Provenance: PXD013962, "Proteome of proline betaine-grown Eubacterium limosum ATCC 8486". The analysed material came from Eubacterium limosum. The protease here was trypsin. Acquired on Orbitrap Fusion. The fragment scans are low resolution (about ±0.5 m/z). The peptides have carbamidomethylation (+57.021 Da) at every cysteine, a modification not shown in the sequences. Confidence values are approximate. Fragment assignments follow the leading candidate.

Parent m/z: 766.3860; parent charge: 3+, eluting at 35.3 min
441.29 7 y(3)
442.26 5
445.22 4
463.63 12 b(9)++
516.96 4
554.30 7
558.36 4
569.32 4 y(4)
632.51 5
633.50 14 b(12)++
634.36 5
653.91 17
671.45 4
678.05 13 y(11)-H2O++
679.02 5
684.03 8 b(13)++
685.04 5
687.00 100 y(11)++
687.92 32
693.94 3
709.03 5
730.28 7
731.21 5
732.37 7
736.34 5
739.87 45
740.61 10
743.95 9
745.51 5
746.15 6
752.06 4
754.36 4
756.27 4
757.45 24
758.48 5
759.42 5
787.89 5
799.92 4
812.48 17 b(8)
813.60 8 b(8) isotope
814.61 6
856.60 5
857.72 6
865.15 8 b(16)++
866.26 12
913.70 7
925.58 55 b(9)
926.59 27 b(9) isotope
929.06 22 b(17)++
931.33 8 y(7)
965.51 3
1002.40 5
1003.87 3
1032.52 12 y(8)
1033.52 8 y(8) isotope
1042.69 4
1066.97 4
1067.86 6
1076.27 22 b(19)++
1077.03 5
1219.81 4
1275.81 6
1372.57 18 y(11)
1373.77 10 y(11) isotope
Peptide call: GEGKPVLMIPGWTCTTQFFK
Match probability: 99%
PTMs: only the fixed ones
Theoretical neutral mass: 2296.1384 Da
Mass error: -1.0 ppm
Bond coverage: 7 of 19
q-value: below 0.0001
Neutral mass: 2296.136 Da
Order not shown by the fragments: G1-M8, P10-W12, C14-T16